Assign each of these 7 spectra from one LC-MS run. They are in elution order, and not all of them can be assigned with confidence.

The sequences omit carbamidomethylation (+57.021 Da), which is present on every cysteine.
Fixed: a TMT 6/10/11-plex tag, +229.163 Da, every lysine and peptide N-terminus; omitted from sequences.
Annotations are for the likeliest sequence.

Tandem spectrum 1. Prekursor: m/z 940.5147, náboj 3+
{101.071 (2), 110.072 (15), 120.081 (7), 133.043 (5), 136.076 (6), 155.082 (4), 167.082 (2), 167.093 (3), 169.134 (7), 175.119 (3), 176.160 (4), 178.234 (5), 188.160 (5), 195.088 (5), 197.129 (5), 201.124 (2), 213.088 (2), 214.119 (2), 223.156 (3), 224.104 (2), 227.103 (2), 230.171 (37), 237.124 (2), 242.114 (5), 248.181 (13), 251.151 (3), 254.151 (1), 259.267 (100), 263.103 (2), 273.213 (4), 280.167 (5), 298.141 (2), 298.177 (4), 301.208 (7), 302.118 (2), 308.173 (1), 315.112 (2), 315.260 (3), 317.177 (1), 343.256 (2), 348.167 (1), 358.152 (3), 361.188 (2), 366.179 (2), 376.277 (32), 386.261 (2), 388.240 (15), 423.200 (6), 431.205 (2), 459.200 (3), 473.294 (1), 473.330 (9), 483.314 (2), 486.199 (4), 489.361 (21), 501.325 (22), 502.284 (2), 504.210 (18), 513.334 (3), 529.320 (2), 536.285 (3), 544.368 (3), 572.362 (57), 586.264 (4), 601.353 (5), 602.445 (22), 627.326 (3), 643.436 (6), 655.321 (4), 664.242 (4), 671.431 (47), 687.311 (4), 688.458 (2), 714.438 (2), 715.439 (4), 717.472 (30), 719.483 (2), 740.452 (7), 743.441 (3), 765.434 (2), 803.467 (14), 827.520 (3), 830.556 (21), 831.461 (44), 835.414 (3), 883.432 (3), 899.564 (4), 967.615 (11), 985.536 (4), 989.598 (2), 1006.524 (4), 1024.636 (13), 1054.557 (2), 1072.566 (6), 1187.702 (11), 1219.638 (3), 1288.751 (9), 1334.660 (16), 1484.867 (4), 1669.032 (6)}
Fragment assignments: 110.072 -> immonium H, 120.081 -> immonium F, 133.043 -> immonium C(cam), 136.076 -> immonium Y, 155.082 -> int(PG), 167.093 -> int(GH-28), 169.134 -> int(PV-28), 195.088 -> int(GH), 197.129 -> int(PV), 201.124 -> int(SI), 213.088 -> int(DP), 223.156 -> int(HL-28), 224.104 -> int(PGS-18), 230.171 -> tag ion, 242.114 -> int(PGS), 251.151 -> int(HL), 263.103 -> int(FD), 273.213 -> a1, 280.167 -> int(PVT-18), 298.177 -> int(PVT), 301.208 -> b1, 308.173 -> int(GHL), 315.112 -> int(CPG), 358.152 -> int(YGH), 366.179 -> int(HLD), 376.277 -> y1, 388.240 -> b2, 423.200 -> int(GHLD), 459.200 -> int(TYGH), 473.330 -> a3, 483.314 -> b3-18, 489.361 -> y2, 501.325 -> b3, 504.210 -> int(PGSFD), 544.368 -> a4, 572.362 -> b4, 602.445 -> y3, 643.436 -> a5, 655.321 -> int(PVTYGH), 671.431 -> b5, 717.472 -> y4, 803.467 -> a6, 830.556 -> y5, 831.461 -> b6, 967.615 -> y6, 985.536 -> b8, 1024.636 -> y7, 1054.557 -> b9-18, 1072.566 -> b9, 1187.702 -> y8, 1219.638 -> b10, 1288.751 -> y9, 1334.660 -> b11, 1484.867 -> y11
Top candidate: ASIAVCPGSFDPVTYGHLDIIK isolated at M+1
How sure: secure
Alternative assignments: nothing close
PTMs: only the fixed ones
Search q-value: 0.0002
Source protein: Phosphopantetheine adenylyltransferase (coaD, O34797)

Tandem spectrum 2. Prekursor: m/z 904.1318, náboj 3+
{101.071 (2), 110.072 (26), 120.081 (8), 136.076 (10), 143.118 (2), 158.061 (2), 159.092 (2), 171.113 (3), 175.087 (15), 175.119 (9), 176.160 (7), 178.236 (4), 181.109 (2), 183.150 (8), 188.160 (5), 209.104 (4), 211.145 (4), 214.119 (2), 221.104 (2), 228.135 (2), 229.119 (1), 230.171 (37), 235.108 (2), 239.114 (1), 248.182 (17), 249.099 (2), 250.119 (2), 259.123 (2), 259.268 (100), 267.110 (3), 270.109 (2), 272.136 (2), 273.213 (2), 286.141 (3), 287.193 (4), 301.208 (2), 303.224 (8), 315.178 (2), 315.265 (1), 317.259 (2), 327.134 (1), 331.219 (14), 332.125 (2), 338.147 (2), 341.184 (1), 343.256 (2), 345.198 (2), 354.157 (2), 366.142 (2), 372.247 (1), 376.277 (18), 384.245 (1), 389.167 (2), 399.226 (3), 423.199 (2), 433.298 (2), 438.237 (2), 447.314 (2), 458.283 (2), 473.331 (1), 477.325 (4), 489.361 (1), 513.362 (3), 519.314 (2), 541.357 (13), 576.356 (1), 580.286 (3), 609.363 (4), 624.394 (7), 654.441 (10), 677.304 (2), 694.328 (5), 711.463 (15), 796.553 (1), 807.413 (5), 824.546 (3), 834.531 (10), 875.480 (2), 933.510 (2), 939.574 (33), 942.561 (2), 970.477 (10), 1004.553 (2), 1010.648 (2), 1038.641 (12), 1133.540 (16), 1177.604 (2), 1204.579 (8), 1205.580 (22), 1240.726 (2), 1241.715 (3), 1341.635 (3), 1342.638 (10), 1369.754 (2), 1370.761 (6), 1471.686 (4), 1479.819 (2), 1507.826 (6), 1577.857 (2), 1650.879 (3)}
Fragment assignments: 101.071 -> immonium Q, 110.072 -> immonium H, 136.076 -> immonium Y, 159.092 -> immonium W, 175.119 -> y1, 230.171 -> tag ion, 272.136 -> y2-17, 286.141 -> int(GLD), 303.224 -> a1, 331.219 -> b1, 338.147 -> int(EHA), 399.226 -> int(LGLD), 513.362 -> a3, 541.357 -> b3, 580.286 -> y4, 609.363 -> int(PILGLD), 654.441 -> b4, 677.304 -> y5-17, 694.328 -> y5, 711.463 -> b5, 796.553 -> a6, 807.413 -> y6, 824.546 -> b6, 939.574 -> b7, 970.477 -> y7, 1010.648 -> a8, 1038.641 -> b8, 1133.540 -> y8, 1204.579 -> y9, 1240.726 -> b9, 1341.635 -> y10, 1369.754 -> b10, 1577.857 -> b12
Top candidate: TPILGLDVW(+15.99)EHAYYLNYQNR
How sure: probable
Alternative assignments: nothing close
PTMs: oxidation on W9
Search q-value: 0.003
Source protein: Superoxide dismutase [Mn] (sodA, P54375)

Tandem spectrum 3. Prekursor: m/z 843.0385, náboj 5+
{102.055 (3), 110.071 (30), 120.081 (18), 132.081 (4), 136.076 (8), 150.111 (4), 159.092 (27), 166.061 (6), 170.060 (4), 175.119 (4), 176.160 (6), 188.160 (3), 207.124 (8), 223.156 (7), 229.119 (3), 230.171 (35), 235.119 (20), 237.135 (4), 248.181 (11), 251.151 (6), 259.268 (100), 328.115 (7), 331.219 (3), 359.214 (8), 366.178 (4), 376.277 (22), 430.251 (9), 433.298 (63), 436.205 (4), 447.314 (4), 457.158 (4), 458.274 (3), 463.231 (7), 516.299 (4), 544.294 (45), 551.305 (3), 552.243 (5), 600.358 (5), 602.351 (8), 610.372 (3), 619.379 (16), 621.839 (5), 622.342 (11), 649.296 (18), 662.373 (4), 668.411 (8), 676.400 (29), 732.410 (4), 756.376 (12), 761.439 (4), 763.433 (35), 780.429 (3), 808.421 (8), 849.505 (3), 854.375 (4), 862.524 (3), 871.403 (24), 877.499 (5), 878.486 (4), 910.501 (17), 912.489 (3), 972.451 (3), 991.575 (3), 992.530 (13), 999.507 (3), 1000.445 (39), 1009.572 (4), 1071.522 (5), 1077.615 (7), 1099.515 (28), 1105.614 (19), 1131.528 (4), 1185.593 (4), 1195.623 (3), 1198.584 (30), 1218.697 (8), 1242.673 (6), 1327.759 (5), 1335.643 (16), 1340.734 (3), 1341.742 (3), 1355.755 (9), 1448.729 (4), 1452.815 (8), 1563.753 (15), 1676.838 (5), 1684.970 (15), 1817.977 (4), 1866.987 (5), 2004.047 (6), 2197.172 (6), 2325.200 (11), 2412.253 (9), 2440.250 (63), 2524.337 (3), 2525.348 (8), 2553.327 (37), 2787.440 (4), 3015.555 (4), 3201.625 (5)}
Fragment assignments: 102.055 -> immonium E, 110.071 -> immonium H, 120.081 -> immonium F, 136.076 -> immonium Y, 159.092 -> immonium W, 207.124 -> int(PH-28), 223.156 -> int(HI-28), 229.119 -> int(EV), 230.171 -> tag ion, 235.119 -> int(PH), 237.135 -> int(VH), 251.151 -> int(HI), 328.115 -> int(PN(+0.98)D), 331.219 -> a1, 359.214 -> b1, 366.178 -> int(HID), 376.277 -> y1, 430.251 -> b2, 433.298 -> y2, 457.158 -> int(PN(+0.98)DE), 463.231 -> int(PHID), 516.299 -> a3, 544.294 -> b3, 602.351 -> y3-17, 619.379 -> y3, 649.296 -> int(PHIDAD), 676.400 -> y4, 756.376 -> b5, 763.433 -> y5, 854.375 -> b6-17, 871.403 -> b6, 910.501 -> y6, 972.451 -> a7, 1000.445 -> b7, 1009.572 -> y7, 1071.522 -> a8, 1099.515 -> b8, 1198.584 -> b9, 1335.643 -> b10, 1448.729 -> b11, 1563.753 -> b12, 1676.838 -> b13, 1866.987 -> y15-18, 2197.172 -> b15, 2412.253 -> a17, 2440.250 -> b17, 2525.348 -> a18, 2553.327 -> b18, 2787.440 -> b20, 3015.555 -> b22, 3201.625 -> b24
Top candidate: EANPN(+0.98)DEVVHIDLYKENIPHIDADVFSGWGK isolated at M+1
How sure: probable
Alternative assignments: nothing close
PTMs: deamidation on N5
Source protein: FMN-dependent NADH:quinone oxidoreductase 2 (azoR2, O32224)

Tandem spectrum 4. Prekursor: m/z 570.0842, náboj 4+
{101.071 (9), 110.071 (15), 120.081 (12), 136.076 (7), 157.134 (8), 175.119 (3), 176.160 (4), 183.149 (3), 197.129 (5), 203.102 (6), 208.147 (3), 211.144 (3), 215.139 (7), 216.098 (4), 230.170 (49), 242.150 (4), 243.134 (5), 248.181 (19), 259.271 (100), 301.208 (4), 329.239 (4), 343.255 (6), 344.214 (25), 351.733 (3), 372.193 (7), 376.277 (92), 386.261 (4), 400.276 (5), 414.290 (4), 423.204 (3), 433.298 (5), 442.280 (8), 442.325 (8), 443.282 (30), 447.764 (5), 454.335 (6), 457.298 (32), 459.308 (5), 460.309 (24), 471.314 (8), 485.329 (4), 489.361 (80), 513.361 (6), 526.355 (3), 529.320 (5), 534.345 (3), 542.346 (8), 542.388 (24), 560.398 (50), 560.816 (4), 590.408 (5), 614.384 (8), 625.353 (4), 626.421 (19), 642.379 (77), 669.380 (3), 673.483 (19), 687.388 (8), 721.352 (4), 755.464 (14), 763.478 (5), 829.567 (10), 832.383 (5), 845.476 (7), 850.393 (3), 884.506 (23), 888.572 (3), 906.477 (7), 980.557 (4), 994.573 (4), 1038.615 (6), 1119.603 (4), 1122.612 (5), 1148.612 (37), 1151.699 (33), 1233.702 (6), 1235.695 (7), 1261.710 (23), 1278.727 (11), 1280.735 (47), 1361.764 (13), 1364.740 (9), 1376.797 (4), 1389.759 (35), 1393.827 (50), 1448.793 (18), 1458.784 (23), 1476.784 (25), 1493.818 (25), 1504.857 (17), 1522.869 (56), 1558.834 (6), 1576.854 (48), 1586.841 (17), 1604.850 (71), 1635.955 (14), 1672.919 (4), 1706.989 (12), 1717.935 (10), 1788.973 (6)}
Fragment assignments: 101.071 -> immonium Q, 215.139 -> int(LE-28), 216.098 -> int(QS), 230.170 -> tag ion, 242.150 -> int(LQ), 243.134 -> int(LE), 344.214 -> b1, 376.277 -> y1, 443.282 -> b2, 489.361 -> y2, 542.388 -> y3-18, 560.398 -> y3, 614.384 -> a4, 625.353 -> b4-17, 642.379 -> b4, 673.483 -> y4, 755.464 -> b5, 884.506 -> b6, 888.572 -> y6, 980.557 -> b7-17, 1148.612 -> b8, 1233.702 -> a9, 1261.710 -> b9, 1280.735 -> y9, 1361.764 -> a10, 1376.797 -> y10-17, 1389.759 -> b10, 1393.827 -> y10, 1448.793 -> a11, 1458.784 -> b11-18, 1476.784 -> b11, 1504.857 -> y11-18, 1522.869 -> y11, 1576.854 -> a12, 1586.841 -> b12-18, 1604.850 -> b12, 1635.955 -> y12, 1706.989 -> y13, 1717.935 -> b13, 1788.973 -> b14
Top candidate: NVQALEIELQSQLALK, carrying a sodium ion in place of a proton (+21.982 Da) at an undetermined site
How sure: probable
Alternative assignments: nothing close
Source protein: Keratin, type I cytoskeletal 10 (KRT10, P13645)

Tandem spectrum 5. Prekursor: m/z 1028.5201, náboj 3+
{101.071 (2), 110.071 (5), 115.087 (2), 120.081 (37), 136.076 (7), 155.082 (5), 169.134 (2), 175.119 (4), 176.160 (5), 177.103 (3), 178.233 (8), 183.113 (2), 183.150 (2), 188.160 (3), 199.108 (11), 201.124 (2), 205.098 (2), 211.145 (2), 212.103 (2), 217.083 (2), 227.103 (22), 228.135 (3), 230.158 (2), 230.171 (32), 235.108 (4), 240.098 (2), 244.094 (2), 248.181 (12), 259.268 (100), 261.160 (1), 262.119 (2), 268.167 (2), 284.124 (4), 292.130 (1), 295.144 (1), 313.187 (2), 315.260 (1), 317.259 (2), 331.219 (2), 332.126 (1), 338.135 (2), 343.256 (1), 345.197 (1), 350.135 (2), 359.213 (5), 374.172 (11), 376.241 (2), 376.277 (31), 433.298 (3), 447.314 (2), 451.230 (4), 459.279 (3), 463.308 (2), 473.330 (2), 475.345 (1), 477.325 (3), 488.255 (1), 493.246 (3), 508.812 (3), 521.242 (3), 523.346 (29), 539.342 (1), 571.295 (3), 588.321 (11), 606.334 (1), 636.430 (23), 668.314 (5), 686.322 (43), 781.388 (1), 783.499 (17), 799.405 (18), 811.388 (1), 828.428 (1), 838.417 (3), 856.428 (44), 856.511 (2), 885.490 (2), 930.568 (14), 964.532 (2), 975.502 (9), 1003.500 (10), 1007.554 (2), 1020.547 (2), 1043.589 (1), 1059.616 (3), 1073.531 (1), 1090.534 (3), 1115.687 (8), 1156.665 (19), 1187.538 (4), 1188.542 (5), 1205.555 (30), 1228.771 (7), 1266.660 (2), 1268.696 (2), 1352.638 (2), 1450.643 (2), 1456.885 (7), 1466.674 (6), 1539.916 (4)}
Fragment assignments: 120.081 -> immonium F, 230.171 -> tag ion, 268.167 -> int(LGP), 284.124 -> int(GPE), 292.130 -> int(GFS), 331.219 -> a1, 332.126 -> int(FSD-18), 350.135 -> int(FSD), 359.213 -> b1, 374.172 -> int(PEF), 376.277 -> y1, 521.242 -> int(PEFF), 523.346 -> y2, 571.295 -> b3-64, 636.430 -> y3, 686.322 -> b4-64, 783.499 -> y4, 799.405 -> b5-64, 856.428 -> b6-64, 930.568 -> y5, 1003.500 -> b7-64, 1059.616 -> y6, 1090.534 -> b8-64, 1156.665 -> y7, 1205.555 -> b9-64, 1466.674 -> b11-64
Top candidate: EM(+15.99)EDLGFSDFNLGPEPEFFLFK isolated at M+1
How sure: favoured
Alternative assignments: EM(+15.99)EDLGFSDFN(+0.98)LGPEPEFFLFK [outside chance]
A deamidated peptide is hard to tell from a heavier isotope of the unmodified one.
Source protein: Glutamine synthetase (glnA, P12425)

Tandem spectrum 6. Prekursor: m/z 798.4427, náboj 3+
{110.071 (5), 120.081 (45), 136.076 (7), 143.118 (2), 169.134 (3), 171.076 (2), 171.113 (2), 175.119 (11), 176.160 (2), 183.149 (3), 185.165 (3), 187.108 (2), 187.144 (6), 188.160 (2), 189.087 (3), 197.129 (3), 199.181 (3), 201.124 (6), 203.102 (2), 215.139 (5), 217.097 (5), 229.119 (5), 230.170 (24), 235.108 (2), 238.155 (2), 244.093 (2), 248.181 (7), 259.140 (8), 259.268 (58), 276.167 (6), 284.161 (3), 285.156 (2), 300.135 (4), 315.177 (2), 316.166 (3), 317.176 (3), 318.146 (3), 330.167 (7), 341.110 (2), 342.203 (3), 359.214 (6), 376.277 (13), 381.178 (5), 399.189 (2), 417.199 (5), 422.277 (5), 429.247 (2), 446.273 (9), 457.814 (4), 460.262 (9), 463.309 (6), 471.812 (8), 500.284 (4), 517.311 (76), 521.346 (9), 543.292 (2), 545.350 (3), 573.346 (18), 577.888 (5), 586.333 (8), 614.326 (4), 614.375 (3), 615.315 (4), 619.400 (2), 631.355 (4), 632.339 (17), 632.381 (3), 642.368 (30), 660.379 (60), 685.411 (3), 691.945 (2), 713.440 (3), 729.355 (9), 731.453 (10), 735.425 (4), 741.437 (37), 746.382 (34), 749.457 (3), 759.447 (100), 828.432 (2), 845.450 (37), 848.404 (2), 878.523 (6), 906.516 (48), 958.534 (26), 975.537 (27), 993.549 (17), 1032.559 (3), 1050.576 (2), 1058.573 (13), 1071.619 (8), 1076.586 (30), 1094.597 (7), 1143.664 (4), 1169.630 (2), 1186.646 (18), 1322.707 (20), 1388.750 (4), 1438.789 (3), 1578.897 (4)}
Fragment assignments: 120.081 -> immonium F, 143.118 -> int(GI-28), 171.076 -> int(ST-18), 171.113 -> int(GI), 175.119 -> y1, 187.108 -> int(SV), 187.144 -> int(TL-28), 189.087 -> int(ST), 197.129 -> int(TL-18), 201.124 -> int(LS), 215.139 -> int(TL), 217.097 -> int(FS-18), 229.119 -> int(ID), 230.170 -> tag ion, 235.108 -> int(FS), 244.093 -> int(N(+0.98)AG), 259.140 -> y2-17, 276.167 -> y2, 330.167 -> int(TID), 342.203 -> int(IDI), 359.214 -> b1, 417.199 -> int(STID), 429.247 -> y4-17, 446.273 -> y4, 460.262 -> b2, 500.284 -> y5-17, 517.311 -> y5, 545.350 -> a3, 573.346 -> b3, 614.326 -> y6-18, 615.315 -> y6-17, 632.339 -> y6, 632.381 -> a4, 642.368 -> b4-18, 660.379 -> b4, 729.355 -> y7-17, 731.453 -> a5, 741.437 -> b5-18, 746.382 -> y7, 759.447 -> b5, 845.450 -> y8, 878.523 -> a6, 906.516 -> b6, 958.534 -> y9, 975.537 -> b7-18, 993.549 -> b7, 1071.619 -> y10, 1076.586 -> b8-18, 1094.597 -> b8, 1169.630 -> y11-17, 1186.646 -> y11, 1322.707 -> b10
Top candidate: ETLSVFSTIDILVNN(+0.98)AGITR
How sure: secure
Alternative assignments: nothing close
PTMs: deamidation on N15
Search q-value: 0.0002
Source protein: 3-oxoacyl-[acyl-carrier-protein] reductase FabG (fabG, P51831)

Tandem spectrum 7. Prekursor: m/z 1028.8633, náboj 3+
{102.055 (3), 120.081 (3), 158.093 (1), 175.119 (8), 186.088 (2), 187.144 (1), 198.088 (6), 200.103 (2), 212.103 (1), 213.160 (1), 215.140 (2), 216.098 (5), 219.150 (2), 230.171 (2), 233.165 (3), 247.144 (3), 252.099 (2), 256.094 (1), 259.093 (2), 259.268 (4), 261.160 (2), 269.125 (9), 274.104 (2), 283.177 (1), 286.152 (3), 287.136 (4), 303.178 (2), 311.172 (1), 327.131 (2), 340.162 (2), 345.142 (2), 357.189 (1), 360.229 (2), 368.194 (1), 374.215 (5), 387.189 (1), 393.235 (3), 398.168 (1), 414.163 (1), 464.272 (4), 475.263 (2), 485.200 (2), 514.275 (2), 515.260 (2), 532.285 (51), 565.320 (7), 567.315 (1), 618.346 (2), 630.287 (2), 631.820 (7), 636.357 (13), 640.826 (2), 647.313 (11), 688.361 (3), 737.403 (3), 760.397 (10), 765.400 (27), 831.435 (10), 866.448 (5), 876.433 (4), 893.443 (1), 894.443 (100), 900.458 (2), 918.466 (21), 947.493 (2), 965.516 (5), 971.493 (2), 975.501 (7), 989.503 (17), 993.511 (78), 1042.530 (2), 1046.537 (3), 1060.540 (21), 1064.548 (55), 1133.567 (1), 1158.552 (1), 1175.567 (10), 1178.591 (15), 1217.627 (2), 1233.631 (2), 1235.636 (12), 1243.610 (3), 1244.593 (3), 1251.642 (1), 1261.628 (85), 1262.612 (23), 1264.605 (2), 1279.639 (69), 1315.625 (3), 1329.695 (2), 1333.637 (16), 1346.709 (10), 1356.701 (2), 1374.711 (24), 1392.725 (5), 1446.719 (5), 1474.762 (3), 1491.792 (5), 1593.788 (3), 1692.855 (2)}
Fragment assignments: 102.055 -> immonium E, 120.081 -> immonium F, 158.093 -> y1-17, 175.119 -> y1, 186.088 -> int(AN), 187.144 -> int(TI-28), 198.088 -> int(NT-18), 200.103 -> int(AQ), 213.160 -> int(IV), 215.140 -> int(TI), 216.098 -> int(NT), 219.150 -> int(VF-28), 230.171 -> tag ion, 233.165 -> int(FL-28), 247.144 -> int(VF), 256.094 -> int(ASD-18), 259.093 -> int(EE), 261.160 -> int(FL), 269.125 -> int(ANT-18), 274.104 -> int(ASD), 286.152 -> y2-17, 287.136 -> int(ANT), 303.178 -> y2, 345.142 -> int(ASDA), 357.189 -> y3-17, 360.229 -> int(IVF), 374.215 -> y3, 387.189 -> int(LASD), 393.235 -> b1, 464.272 -> b2, 475.263 -> y4, 514.275 -> y5-18, 515.260 -> y5-17, 532.285 -> y5, 565.320 -> b3, 618.346 -> b4-18, 630.287 -> y6-17, 636.357 -> b4, 647.313 -> y6, 737.403 -> a5, 760.397 -> y7, 765.400 -> b5, 831.435 -> y8, 866.448 -> a6, 876.433 -> b6-18, 894.443 -> b6, 900.458 -> y9-18, 918.466 -> y9, 965.516 -> a7, 971.493 -> y10-18, 975.501 -> b7-18, 989.503 -> y10, 993.511 -> b7, 1042.530 -> y11-18, 1046.537 -> y21(2+), 1060.540 -> y11, 1064.548 -> b8, 1175.567 -> y12, 1178.591 -> b9, 1244.593 -> y13-18, 1251.642 -> a10, 1261.628 -> b10-18, 1279.639 -> b10, 1315.625 -> y14-18, 1333.637 -> y14, 1374.711 -> b11-18, 1392.725 -> b11, 1446.719 -> y15, 1474.762 -> b12-17, 1491.792 -> b12, 1593.788 -> y16, 1692.855 -> y17
Top candidate: YATAEEVANTIVFLASDAASAIN(+0.98)GTAQR
How sure: secure
Alternative assignments: nothing close
PTMs: deamidation on N23
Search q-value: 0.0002
Source protein: Uncharacterized oxidoreductase YvrD (yvrD, O34782)

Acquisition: The specimen is from Bacillus subtilis PY79. The sample: strain: PY79; material: mature spores; extract: high pH reversed-phase peptide fraction; fraction: 5. Proteins were proteolysed with trypsin. Instrument of acquisition: Orbitrap Fusion.